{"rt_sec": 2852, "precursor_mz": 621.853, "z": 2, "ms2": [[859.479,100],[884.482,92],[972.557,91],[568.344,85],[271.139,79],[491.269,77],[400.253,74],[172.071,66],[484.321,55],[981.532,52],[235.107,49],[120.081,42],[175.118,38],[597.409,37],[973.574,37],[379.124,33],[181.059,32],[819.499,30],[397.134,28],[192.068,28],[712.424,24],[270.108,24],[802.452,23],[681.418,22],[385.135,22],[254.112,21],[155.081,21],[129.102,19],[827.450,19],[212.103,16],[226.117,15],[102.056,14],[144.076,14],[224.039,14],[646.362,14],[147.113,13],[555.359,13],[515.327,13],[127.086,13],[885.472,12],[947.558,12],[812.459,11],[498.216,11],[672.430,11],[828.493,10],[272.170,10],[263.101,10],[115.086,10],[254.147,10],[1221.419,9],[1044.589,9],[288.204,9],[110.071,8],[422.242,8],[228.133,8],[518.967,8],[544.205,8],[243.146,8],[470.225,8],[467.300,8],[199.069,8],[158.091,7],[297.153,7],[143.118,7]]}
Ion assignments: 144.076 a2+, 158.091 y1-NH3+, 172.071 b2+, 175.118 y1+, 228.133 internal-IGG, 243.146 a3+, 254.112 b3-NH3+, 271.139 b3+, 515.327 y5+, 646.362 y6+, 802.452 y8+, 859.479 y9+, 972.557 y10+
Best hit: NGVIGGVMLGLGR (confidence 99%)
PTMs: none
Backbone bonds with an ion: 7 of 12
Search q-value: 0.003
Measured neutral mass: 1241.691 Da

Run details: Cleavage enzyme: trypsin. MS instrument: Q Exactive HF.